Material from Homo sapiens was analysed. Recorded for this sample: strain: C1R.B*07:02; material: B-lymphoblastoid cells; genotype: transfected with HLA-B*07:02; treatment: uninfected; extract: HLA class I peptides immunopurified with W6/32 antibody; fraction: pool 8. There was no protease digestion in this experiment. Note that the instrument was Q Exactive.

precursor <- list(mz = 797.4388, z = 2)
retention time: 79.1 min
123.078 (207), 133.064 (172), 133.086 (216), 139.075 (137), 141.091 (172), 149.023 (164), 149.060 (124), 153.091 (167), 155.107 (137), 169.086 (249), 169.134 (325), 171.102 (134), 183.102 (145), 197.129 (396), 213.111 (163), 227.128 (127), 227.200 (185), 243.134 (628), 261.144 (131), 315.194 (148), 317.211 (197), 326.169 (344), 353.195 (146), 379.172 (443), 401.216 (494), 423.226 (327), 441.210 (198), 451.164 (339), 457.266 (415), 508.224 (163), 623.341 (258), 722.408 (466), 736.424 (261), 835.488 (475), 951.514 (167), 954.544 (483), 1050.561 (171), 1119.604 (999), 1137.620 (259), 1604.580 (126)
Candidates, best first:
1. VPPEVTVLTNSPVEL	0.99
Matched intensity: 46%
Bond coverage: 7 of 14
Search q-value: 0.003
Source protein: HLA class II histocompatibility antigen, DR alpha chain (HLA-DRA, P01903)
Species: Homo sapiens
Order taken from the database: V1-P2, P3-E4, V5-T6, T9-S11, P12-V13, E14-L15
Explained peaks:
| m/z | ion |
|---|---|
| 169.134 | a2 |
| 197.129 | b2 |
| 243.134 | y2-H2O |
| 261.144 | y2 |
| 326.169 | internal-PEV |
| 423.226 | b4 |
| 457.266 | y4 |
| 623.341 | b6 |
| 722.408 | b7 |
| 835.488 | b8 |
| 1119.604 | b11-H2O |
| 1137.620 | b11 |